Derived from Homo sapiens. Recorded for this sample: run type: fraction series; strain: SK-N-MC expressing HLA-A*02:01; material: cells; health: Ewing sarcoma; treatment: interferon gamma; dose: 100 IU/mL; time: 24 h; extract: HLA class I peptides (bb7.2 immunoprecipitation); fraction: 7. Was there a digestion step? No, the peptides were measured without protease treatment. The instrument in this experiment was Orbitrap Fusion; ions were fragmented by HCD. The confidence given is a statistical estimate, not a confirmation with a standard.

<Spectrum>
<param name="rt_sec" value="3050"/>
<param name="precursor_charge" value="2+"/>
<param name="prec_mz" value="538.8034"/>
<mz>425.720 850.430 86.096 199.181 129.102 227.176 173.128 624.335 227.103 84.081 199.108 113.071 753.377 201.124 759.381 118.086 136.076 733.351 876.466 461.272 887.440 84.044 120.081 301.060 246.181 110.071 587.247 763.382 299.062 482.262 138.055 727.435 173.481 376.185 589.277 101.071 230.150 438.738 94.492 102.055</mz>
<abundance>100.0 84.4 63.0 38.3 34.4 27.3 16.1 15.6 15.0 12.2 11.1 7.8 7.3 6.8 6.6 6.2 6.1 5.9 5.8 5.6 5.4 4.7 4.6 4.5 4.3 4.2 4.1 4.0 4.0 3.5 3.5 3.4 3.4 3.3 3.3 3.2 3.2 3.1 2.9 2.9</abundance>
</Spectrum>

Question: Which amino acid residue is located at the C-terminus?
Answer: Valine [V].

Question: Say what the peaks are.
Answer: {"y1": 118.09, "y2": 246.18, "y5": 461.27, "y6": 624.34, "y7": 753.38, "y8": 850.43, "y8^2": 425.72, "y9^2": 482.26, "b2": 227.18, "a2": 199.18, "int(PE-CO)": 199.11, "int(PE)": 227.10, "int(TK)": 230.15, "E-H2O immonium": 84.04, "K-NH3 immonium": 84.08, "L/I immonium": 86.10, "E immonium": 102.06, "Y immonium": 136.08}

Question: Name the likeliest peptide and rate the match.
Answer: LLPEYGGTKV
Match confidence: 99%